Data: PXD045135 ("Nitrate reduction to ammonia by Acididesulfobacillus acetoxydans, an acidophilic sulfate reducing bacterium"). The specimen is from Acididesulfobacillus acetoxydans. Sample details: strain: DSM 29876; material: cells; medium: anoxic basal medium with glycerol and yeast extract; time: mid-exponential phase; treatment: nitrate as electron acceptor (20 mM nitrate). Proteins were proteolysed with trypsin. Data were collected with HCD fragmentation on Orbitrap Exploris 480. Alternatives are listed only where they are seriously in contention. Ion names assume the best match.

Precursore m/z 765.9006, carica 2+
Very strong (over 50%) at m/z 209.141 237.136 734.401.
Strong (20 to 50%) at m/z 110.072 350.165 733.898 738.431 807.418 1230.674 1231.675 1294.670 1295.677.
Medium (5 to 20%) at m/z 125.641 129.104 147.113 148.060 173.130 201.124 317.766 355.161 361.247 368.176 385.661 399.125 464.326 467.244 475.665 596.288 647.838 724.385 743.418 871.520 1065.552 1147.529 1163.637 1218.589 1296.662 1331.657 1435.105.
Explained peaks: [(110.072, "imm H"), (129.104, "y1-H2O"), (147.113, "y1"), (209.141, "a2"), (237.136, "b2"), (350.165, "b3-H2O"), (361.247, "y3"), (368.176, "b3"), (467.244, "b4"), (596.288, "b5"), (647.838, "y11^2"), (724.385, "b6"), (733.898, "prec-CH4SO^2"), (743.418, "y7-CH4SO"), (807.418, "y7"), (1163.637, "y10"), (1294.670, "y11"), (1295.677, "y11 iso1")]
Best hit: HVMVEKPMAM(ox)TLK (0.50) / HVMVEKPM(ox)AMTLK (0.45)
Protein's organism: Acididesulfobacillus acetoxydans | Measured neutral mass: 1529.787 Da